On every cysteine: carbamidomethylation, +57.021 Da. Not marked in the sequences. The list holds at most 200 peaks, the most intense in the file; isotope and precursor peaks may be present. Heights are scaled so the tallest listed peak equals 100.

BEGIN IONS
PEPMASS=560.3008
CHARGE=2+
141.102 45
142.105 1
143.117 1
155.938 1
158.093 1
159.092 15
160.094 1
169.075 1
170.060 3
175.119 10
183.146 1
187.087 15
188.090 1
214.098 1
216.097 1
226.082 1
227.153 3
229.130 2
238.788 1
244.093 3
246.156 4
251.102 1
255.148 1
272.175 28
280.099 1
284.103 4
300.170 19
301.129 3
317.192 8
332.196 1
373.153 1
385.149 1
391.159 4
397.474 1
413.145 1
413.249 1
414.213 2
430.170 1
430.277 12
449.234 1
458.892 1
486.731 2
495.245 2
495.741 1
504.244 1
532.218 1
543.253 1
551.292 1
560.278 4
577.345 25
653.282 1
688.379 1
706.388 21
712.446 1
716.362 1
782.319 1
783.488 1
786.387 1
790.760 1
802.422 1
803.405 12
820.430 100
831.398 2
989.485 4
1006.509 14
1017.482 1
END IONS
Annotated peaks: 158.09: y1-NH3+ | 159.09: immonium W | 160.09: immonium W isotope | 175.12: y1+ | 216.10: int NE-CO | 226.08: int NE-H2O | 229.13: y2-NH3+ | 244.09: int NE | 246.16: y2+ | 272.18: a2+ | 300.17: b2+ | 301.13: int WN | 317.19: y3+ | 332.20: int FLA | 373.15: int NEF-H2O | 391.16: int NEF | 413.25: y4-NH3+ | 414.21: b3+ | 430.17: int WNE | 430.28: y4+ | 495.25: y8-NH3++ | 504.24: int NEFL | 543.25: b4+ | 551.29: precursor-H2O++ | 577.35: y5+ | 688.38: y6-H2O+ | 706.39: y6+ | 786.39: b6-NH3+ | 802.42: y7-H2O+ | 803.41: b6+ | 820.43: y7+ | 989.49: y8-NH3+ | 1006.51: y8+
Top hit: LWNEFLAAR, 0.99
Modifications: none; Formula: C53H78N14O13; Calculated monoisotopic mass: 1118.5873 Da; From protein: Nuclear anchorage protein 1 (anc-1, Q9N4M4); Organism: Caenorhabditis elegans; Precursor neutral mass: 1118.587 Da; Stretches of unproven order: none

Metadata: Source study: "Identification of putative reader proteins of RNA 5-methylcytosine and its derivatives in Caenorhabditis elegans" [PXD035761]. This one is from Caenorhabditis elegans. Sample conditions: material: whole worm lysate, RNA bait pulldown; time: gravid adult; medium: NGM plates with E. coli HB101. Protease: trypsin. These spectra were measured on Q Exactive. These are deconvoluted peaks, so an ion of higher charge, the precursor included, can appear at its 1+ m/z.